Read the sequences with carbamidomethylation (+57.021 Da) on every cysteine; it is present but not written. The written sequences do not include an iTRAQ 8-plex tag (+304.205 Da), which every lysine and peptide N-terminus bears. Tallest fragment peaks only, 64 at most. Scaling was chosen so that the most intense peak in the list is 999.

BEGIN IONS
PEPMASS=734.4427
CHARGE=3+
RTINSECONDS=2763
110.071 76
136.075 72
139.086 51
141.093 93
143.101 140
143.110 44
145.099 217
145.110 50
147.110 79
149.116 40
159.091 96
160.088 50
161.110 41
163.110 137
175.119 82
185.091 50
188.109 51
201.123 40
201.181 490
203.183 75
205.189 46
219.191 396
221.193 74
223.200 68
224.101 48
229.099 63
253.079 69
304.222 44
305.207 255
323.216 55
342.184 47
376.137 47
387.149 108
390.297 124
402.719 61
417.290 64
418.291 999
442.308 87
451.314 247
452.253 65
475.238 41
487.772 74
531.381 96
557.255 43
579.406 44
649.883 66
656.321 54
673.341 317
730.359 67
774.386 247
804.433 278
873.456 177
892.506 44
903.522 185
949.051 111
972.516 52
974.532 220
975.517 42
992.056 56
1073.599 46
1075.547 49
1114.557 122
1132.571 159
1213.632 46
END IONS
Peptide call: LLSGLDWNDKK [confident]
Modified residues: only the fixed ones
Backbone bonds with an ion: 5 of 10
Stretches of unproven order: S3-D6, W7-D9
Labelled peaks: 159.091 (immonium W) | 390.297 (a1) | 418.291 (b1) | 442.308 (y2^2) | 451.314 (y1) | 531.381 (b2) | 649.883 (y5^2) | 892.506 (y10^2)

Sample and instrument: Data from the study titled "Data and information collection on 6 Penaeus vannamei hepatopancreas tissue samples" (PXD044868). Species of origin: Penaeus vannamei. Proteins were cut into peptides with trypsin. MS instrument: Q Exactive HF.